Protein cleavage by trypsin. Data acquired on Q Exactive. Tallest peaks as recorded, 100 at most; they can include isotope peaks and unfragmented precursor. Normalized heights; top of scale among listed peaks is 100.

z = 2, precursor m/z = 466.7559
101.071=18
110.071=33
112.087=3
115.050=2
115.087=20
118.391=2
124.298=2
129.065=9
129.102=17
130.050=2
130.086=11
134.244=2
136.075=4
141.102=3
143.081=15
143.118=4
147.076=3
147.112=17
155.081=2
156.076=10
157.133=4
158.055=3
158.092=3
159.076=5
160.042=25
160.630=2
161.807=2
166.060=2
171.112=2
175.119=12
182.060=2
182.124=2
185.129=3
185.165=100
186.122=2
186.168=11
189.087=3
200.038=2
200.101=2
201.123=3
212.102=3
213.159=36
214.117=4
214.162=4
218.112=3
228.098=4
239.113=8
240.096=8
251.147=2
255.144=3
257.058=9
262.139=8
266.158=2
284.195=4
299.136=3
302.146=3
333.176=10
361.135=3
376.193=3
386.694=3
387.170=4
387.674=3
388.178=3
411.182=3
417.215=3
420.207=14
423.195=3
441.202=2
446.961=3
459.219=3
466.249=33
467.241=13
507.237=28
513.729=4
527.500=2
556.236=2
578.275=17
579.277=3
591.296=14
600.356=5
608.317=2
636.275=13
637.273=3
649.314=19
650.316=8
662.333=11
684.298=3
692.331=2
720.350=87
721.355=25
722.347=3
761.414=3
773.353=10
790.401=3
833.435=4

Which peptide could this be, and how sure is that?
VIAAASSADK
Posterior probability: 0.99

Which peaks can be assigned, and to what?
AA-CO internal (115.087); y1-H2O (129.102); y1-NH3 (130.086); AA internal (143.081); y1 (147.112); IA-CO internal (157.133); AS internal (159.076); IA internal (185.129); a2 (185.165); a2 13C (186.168); b2 (213.159); AAA internal (214.117); b2 13C (214.162); y2 (262.139); b3 (284.195); y3 (333.176); SSAD internal (361.135); y4 (420.207); y5 (507.237); y6 (578.275); y6 13C (579.277); y7 (649.314); y7 13C (650.316); y8 (720.350); y8 13C (721.355); y9 (833.435)